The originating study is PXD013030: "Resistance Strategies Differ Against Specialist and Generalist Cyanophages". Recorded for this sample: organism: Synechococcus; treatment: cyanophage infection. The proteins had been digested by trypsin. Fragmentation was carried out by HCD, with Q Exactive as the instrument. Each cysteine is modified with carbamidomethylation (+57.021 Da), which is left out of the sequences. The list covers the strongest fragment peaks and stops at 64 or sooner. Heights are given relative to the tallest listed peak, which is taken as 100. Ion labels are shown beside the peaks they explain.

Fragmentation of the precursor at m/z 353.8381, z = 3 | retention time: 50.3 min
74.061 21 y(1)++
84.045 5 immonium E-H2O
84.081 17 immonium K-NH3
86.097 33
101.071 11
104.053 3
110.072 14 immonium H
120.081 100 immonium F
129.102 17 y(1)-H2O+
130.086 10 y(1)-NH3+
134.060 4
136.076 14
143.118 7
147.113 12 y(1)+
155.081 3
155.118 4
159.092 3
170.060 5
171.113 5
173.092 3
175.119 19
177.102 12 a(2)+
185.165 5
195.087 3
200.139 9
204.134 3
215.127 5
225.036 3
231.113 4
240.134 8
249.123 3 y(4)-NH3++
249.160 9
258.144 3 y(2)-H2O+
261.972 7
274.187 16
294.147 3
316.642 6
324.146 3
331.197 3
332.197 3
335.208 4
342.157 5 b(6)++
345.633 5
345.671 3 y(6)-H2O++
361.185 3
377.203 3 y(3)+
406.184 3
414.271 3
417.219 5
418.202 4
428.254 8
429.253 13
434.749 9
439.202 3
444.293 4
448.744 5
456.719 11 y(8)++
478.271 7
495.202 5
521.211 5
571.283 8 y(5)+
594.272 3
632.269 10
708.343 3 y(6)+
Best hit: FGFHGHTEK
Confidence in the match: 99%
PTMs: none
Elemental formula: C49H66N14O13
Backbone bonds with an ion: 5 of 8
Observed mass: 1058.492 Da